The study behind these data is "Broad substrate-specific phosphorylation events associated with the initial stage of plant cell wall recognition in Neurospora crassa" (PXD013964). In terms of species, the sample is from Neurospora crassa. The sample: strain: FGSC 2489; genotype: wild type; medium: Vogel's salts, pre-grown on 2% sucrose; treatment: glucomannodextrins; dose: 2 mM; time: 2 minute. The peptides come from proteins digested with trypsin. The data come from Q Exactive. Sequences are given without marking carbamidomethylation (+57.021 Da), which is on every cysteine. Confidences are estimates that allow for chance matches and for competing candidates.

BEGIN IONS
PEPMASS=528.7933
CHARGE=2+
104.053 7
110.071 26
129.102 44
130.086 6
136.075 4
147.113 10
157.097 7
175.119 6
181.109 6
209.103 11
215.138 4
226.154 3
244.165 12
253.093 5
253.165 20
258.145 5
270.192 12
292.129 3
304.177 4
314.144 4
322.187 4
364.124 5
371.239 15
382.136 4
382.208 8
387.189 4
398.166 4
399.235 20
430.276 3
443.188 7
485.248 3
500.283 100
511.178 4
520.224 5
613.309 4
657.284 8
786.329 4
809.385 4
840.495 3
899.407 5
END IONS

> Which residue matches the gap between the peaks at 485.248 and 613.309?
The match is glutamine (Q): gap 128.061, residue mass 128.059.

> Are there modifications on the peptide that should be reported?
No, nothing to report.

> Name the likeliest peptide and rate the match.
{"HAIYQVTPK": "very high, 99%"}

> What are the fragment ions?
110.071 is Imm-H | 129.102 is y1-H2O | 130.086 is y1-NH3 | 136.075 is Imm-Y | 147.113 is y1 | 181.109 is a2 | 209.103 is b2 | 226.154 is y2-H2O | 244.165 is y2 | 304.177 is b3-H2O | 322.187 is b3 | 485.248 is b4 | 613.309 is b5